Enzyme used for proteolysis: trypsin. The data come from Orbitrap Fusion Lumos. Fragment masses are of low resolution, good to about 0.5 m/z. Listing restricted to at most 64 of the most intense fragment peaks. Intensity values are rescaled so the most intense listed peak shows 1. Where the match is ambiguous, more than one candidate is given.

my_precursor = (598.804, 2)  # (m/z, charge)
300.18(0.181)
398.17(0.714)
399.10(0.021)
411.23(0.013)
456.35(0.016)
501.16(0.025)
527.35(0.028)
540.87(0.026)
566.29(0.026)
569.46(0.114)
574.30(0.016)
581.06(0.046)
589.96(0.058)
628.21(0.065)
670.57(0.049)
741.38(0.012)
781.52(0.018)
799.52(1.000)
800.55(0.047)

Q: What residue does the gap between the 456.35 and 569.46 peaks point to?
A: The gap comes to 113.11. The residue that fits is leucine or isoleucine (L/I), residue mass 113.08.

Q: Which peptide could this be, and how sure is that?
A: (tmt)-IIITEPS(ph)D (confidence 99%)

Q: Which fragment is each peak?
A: 398.17 = y3, 628.21 = y5, 456.35 = b2, 569.46 = b3, 670.57 = b4, 799.52 = b5, 300.18 = y3-H3PO4, 781.52 = b5-H2O, 589.96 = precursor-H2O++, 399.10 = y3 iso1, 800.55 = b5 iso1

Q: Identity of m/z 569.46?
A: The ion at m/z 569.46 is b3, corresponding to the first 3 residues (III), charge 1+.

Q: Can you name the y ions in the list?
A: y3 and y5.

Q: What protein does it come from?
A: SAM domain-containing protein SAMSN-1 (SAMSN1, Q9NSI8), residues 366 to 373.

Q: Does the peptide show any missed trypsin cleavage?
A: Zero.